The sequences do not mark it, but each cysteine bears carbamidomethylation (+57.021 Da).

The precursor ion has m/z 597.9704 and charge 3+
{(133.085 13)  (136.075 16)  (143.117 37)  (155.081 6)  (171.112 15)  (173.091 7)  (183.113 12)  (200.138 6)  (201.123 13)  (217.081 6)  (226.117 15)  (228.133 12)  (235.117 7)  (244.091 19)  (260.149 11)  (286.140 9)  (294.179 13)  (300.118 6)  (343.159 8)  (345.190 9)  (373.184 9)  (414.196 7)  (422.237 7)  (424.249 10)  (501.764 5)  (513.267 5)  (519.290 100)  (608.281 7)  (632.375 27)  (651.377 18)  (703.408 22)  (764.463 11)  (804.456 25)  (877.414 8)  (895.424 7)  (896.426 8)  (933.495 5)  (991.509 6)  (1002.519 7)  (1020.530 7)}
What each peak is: {"294.179": "y(2)", "183.113": "y(3)^2+", "422.237": "y(4)", "519.290": "y(5)", "260.149": "y(5)^2+", "632.375": "y(6)", "703.408": "y(7)", "804.456": "y(8)", "933.495": "y(9)", "1020.530": "y(10)", "171.112": "b(2)", "286.140": "b(3)", "414.196": "b(4)", "513.267": "b(5)", "1002.519": "y(10)-H2O", "501.764": "y(10)-H2O^2+", "143.117": "a(2)", "155.081": "int. PG", "173.091": "int. TA", "200.138": "int. QV-CO", "217.081": "int. SE", "226.117": "int. PGA", "228.133": "int. QV", "244.091": "int. DQ", "343.159": "int. DQV", "373.184": "int. PGAF"}
Top hit: GLDQVAGMSETALPGAFK
Estimated confidence: 0.99
Modified residues: none
Chemical formula: C78H126N20O26S
Precursor error: +1.2 ppm
Species: Homo sapiens
Precursor neutral mass: 1790.889 Da

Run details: Sample source (organism): Homo sapiens. Conditions of this sample: strain: HCA2-hTert; material: primary fibroblasts; genotype: wild type; treatment: heavy SILAC labeling (13C6 Arg, 13C6 Lys); time: 4 days of labeling; medium: SILAC MEM with 15% dialyzed FBS; setting: confluent quiescent culture; fraction: 8. The fragmentation method was HCD.